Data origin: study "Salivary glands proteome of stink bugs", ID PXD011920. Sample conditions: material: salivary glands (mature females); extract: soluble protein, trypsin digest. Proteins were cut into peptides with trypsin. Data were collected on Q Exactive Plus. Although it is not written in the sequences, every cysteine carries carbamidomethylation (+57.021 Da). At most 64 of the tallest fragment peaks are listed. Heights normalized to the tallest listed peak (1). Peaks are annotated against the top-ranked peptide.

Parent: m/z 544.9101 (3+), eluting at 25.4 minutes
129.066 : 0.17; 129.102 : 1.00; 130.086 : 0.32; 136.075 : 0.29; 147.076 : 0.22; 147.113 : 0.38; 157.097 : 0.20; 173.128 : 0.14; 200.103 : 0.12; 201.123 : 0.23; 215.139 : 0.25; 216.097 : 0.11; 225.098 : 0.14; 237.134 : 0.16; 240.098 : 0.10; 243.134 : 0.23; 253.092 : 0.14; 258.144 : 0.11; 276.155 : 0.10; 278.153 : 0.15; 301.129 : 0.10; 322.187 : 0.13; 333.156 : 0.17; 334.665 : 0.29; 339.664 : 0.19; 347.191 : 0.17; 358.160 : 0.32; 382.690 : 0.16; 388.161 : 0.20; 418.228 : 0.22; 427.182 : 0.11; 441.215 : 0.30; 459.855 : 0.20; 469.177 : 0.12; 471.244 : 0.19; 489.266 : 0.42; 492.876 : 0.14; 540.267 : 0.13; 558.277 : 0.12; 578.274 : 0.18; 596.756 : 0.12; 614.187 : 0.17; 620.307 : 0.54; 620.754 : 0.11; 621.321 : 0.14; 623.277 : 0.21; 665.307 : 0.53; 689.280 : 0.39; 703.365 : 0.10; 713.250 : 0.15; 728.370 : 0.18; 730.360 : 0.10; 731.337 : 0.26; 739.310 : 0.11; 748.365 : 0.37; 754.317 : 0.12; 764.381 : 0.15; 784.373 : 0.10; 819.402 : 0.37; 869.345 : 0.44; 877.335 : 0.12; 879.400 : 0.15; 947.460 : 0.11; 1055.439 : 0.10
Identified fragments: y1 +K = 147.113; y2 +M = 278.153; y3 +Y = 441.215; y4 +H = 578.274; y5 +S = 665.307; y5++ = 333.156; y6 +V = 764.381; y6++ = 382.690; y7 +D = 879.400; y10++ +DDM = 620.754; y11++ +H = 689.280; y11+++ = 459.855; y12+++ +V = 492.876; b2 +GV = 157.097; b6 = 623.277; b7 +M = 754.317; b8 +D = 869.345; b10 +VS = 1055.439; b11++ +H = 596.756; y1-NH3 = 130.086; a2 = 129.102; int SH = 225.098; int VH = 237.134; int HD = 253.092; int HY = 301.129; int SHY = 388.161; immonium Y = 136.075
Candidate peptides:
- GVVHDDMDVSHYMK, probability 0.99
Modifications: none
Intensity explained: 48%
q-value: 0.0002
Observed mass: 1631.708 Da
Probable second peptide in the scan: IEDLSQQAQMAAAEK (3+, m/z 544.94): b2 = 243.134; y2 = 276.155; y3 = 347.191; b3 = 358.160; y4 = 418.228; b4 = 471.244; y5 = 489.266; b5 = 558.277; y6 = 620.307; y7 = 748.365; y8 = 819.402; y9 = 947.460